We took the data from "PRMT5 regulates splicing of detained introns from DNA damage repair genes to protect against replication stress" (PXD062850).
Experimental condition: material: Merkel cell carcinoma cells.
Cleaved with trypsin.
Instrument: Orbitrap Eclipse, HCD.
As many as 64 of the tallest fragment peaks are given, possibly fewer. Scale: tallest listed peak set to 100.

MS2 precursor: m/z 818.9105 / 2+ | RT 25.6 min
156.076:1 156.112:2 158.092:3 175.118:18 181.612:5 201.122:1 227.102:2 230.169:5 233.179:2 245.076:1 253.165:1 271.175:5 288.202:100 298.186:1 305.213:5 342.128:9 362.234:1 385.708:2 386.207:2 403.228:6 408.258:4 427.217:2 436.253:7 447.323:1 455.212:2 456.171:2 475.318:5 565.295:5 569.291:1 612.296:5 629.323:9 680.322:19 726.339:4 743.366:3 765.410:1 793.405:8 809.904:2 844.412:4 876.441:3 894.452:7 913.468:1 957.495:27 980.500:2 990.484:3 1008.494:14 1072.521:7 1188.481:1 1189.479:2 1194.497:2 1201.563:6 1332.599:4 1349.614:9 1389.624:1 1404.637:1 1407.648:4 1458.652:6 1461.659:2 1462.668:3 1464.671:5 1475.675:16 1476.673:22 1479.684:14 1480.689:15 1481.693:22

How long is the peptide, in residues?
It has 11 residues.

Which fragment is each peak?
m/z 175.118: y1 +R
m/z 288.202: y2 +I
m/z 403.228: y3 +D
m/z 629.323: y5 +PE
m/z 743.366: y6 +N
m/z 844.412: y7 +T
m/z 957.495: y8 +L
m/z 1072.521: y9 +D
m/z 1201.563: y10 +E
m/z 436.253: b1 +[TMTpro]-M
m/z 565.295: b2 +E
m/z 680.322: b3 +D
m/z 793.405: b4 +L
m/z 894.452: b5 +T
m/z 1008.494: b6 +N
m/z 1349.614: b9 +PED
m/z 158.092: y1-NH3
m/z 271.175: y2-NH3
m/z 612.296: y5-NH3
m/z 726.339: y6-NH3
m/z 876.441: b5-H2O
m/z 990.484: b6-H2O
m/z 1332.599: b9-NH3
m/z 408.258: a1
m/z 765.410: a4
m/z 980.500: a6
m/z 809.904: parent-H2O++
m/z 227.102: int(PE)
m/z 245.076: int(ED)
m/z 342.128: int(PED)
m/z 455.212: int(PEDI)
m/z 456.171: int(NPED)
m/z 305.213: cleaved tag

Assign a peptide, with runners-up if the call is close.
[TMTpro]-MEDLTNPEDIR - confident, 99%

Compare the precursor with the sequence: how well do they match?
Computed m/z 818.9122, giving -2.1 ppm error.

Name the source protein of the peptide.
Ribosome biogenesis protein BMS1 homolog (BMS1, Q14692), residues 261 to 271.